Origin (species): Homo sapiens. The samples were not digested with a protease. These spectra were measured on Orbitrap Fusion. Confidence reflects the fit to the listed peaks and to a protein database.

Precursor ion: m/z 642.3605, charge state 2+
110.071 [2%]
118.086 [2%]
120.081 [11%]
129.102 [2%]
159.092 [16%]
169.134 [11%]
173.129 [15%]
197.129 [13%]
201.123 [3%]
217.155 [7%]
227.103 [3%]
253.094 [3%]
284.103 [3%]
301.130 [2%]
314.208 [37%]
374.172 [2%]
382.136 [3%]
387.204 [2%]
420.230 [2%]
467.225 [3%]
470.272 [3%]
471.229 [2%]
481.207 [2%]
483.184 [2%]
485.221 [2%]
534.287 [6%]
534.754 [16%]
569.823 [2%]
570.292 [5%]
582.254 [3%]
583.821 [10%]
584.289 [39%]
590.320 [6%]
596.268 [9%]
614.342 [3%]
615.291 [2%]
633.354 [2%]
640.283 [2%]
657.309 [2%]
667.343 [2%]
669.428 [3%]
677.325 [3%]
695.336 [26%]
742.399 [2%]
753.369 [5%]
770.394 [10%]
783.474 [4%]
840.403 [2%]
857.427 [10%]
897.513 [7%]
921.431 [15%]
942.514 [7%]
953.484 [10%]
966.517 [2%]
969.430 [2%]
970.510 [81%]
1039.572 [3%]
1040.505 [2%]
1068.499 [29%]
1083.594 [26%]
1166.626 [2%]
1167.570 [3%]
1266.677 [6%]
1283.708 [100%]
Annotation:
ion	m/z
y1+ +V	118.086
y2+ +V	217.155
y3+ +P	314.208
y7+	669.428
y8+ +N	783.474
y9+ +N	897.513
y10+ +W	1083.594
b2+ +SI	201.123
b3+ +W	387.204
b5+ +NN	615.291
b8+ +GKG	857.427
b9+ +I	970.510
b10++ +P	534.287
b11+ +V	1166.626
b11++	583.821
b8-NH3+	840.403
b9-NH3+	953.484
a2+	173.129
a9+	942.514
precursor-H2O++	633.354
precursor+	1283.708
int PV-CO	169.134
int PV	197.129
int WN	301.130
imm(W)	159.092
Peptide: SIWNNGKGIPVV
Reliability: 99%
Mods: none
Monoisotopic mass: 1282.7034 Da
Explained intensity: 61%
Backbone bonds with an ion: 8 of 11
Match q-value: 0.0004
Order not fixed by the main ion series: S1-I2, G6-G8
Apparently also in the isolation window: LTHDEVPEFVV (2+), giving b4+ 467.225, y5+ 590.320, b5+ 596.268, b6+ 695.336, b8+ 921.431, b9+ 1068.499, b10+ 1167.570